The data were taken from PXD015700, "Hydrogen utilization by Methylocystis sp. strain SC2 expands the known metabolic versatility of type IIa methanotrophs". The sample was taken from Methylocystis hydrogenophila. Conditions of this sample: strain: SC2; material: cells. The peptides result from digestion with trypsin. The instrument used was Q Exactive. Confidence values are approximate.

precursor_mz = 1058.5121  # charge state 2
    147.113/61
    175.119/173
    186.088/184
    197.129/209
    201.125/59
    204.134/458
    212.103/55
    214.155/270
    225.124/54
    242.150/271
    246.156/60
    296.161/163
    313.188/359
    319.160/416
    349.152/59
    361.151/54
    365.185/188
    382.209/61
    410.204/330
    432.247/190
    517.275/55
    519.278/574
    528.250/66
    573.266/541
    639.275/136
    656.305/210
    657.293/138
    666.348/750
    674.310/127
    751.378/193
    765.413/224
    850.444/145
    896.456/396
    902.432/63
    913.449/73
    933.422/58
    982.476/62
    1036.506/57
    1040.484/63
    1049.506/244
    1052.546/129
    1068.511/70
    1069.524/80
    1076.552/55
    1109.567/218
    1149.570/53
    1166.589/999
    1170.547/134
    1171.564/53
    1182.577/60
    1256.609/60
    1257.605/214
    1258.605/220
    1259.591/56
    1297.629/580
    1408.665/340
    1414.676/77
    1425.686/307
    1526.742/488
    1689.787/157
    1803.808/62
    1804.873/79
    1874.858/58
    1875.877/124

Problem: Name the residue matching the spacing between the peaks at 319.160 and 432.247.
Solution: Gap 113.087: leucine or isoleucine (L/I), residue mass 113.084.

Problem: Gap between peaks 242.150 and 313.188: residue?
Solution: They sit 71.038 apart, and that matches alanine (A) (residue mass 71.037).

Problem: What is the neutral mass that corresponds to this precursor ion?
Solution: It is 2115.010 Da, since (m/z − 1.00728) × 2 gives that value.

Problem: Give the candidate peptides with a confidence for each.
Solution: QLANYTQMGGGVMVFSLDGK
Match confidence: 0.99

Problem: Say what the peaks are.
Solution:
y_12 1166.589
y_6 666.348
y_13 1297.629
y_5 519.278
b_5-NH3 573.266
y_15 1526.742
y_2 204.134
y_3 319.160
y_8 896.456
b_3 313.188
y_14-NH3 1408.665
b_4-NH3 410.204
y_14 1425.686
b_2 242.150
a_2 214.155
parent-H2O^2 1049.506
y_7 765.413
y_11 1109.567
y_4 432.247
int(AN) 186.088
b_3-NH3 296.161
y_16 1689.787
y_10 1052.546
b_6-NH3 674.310
y_17^2 902.432
y_1 147.113
int(ANY) 349.152
int(SL) 201.125
b_8-NH3 933.422
b_2-NH3 225.124
y_12-NH3 1149.570

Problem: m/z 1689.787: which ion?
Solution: m/z: 1689.787 | Ion: y_16 | Description: the last 16 residues (YTQMGGGVMVFSLDGK), charge 1+

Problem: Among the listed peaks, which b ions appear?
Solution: b2 and b3.